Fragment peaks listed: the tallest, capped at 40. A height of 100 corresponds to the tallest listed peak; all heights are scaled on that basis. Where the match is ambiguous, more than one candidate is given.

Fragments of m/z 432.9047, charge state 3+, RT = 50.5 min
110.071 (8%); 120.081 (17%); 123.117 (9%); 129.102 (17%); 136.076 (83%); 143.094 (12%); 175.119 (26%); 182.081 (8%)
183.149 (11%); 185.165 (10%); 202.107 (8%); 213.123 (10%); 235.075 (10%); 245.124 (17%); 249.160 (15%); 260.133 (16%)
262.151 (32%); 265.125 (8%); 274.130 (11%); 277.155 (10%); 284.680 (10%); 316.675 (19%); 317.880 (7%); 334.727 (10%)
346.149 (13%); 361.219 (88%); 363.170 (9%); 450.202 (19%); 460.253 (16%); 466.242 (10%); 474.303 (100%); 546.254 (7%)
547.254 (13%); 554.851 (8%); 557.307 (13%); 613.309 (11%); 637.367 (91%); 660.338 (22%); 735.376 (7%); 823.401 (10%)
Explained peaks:
175.12 y1
262.15 y2
361.22 y3
474.30 y4
637.37 y5
235.08 b2
363.17 b3
450.20 b4
547.25 b5
274.13 b5²⁺
660.34 b6
823.40 b7
245.12 y2-NH3
265.13 b5-H2O²⁺
249.16 internal LY-CO
277.16 internal LY
136.08 Y immonium
Ranked matches:
  SM[+15.9949]KSPLYLVSR (confident)
PTMs: oxidation on M2
Molecular formula: C57H97N15O17S
Matched intensity: 69%
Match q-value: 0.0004
From protein: Protein ELYS (AHCTF1, Q8WYP5)
Residues: 1139-1149
Protein's organism: Homo sapiens

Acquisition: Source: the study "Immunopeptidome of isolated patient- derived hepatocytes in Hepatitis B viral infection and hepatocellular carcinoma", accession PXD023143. Taxonomy: Homo sapiens. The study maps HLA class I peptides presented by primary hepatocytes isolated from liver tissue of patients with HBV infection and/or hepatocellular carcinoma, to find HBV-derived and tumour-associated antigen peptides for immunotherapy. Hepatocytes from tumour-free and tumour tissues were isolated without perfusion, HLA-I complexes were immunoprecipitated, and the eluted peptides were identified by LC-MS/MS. Recorded for this sample: extract: HLA-I bound peptides (immunoprecipitation). Undigested sample; no protease applied. Instrument: Orbitrap Fusion Lumos; fragmentation: HCD.